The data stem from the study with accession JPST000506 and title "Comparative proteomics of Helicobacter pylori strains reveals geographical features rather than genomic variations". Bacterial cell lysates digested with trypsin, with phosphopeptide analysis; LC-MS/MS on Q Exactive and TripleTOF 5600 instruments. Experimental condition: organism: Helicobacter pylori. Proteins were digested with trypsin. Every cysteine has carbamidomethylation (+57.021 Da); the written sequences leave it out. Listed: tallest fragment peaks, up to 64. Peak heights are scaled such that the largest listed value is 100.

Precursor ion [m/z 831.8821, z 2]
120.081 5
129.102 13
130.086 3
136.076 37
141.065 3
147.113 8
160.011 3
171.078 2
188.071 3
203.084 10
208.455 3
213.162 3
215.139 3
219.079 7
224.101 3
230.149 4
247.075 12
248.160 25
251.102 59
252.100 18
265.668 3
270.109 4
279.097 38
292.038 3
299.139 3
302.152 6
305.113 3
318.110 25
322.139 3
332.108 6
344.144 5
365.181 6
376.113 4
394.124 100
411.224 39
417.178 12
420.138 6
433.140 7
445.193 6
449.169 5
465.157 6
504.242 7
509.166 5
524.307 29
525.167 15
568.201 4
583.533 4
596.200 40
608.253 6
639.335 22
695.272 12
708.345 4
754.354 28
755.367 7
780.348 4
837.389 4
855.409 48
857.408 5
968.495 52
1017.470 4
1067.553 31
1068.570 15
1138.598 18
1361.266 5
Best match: DYDMAVITN[+0.9840]DIYTK
Reliability: 99%
Modified residues: deamidation on N9
Formula: C73H111N15O27S
Calculated monoisotopic mass: 1661.7495 Da
Bond coverage: 12 of 13
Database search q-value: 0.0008
Protein's organism: Helicobacter pylori
Measured neutral mass: 1661.750 Da
Annotated peaks: y(1) = 147.113, y(2) = 248.160, y(3) = 411.224, y(4) = 524.307, y(5) = 639.335, y(6) = 754.354, y(7) = 855.409, y(8) = 968.495, y(9) = 1067.553, y(10) = 1138.598, b(2) = 279.097, b(3) = 394.124, b(4) = 525.167, b(5) = 596.200, b(6) = 695.272, y(1)-H2O = 129.102, y(1)-NH3 = 130.086, y(2)-H2O = 230.149, b(3)-H2O = 376.113, a(2) = 251.102, MA internal = 203.084, IT internal = 215.139, DM-CO internal = 219.079, DM internal = 247.075, MAV internal = 302.152, DMA internal = 318.110, TN[+0.9840]D internal = 332.108, N[+0.9840]DI internal = 344.144, DMAV internal = 417.178, ITN[+0.9840]D internal = 445.193, imm. Y = 136.076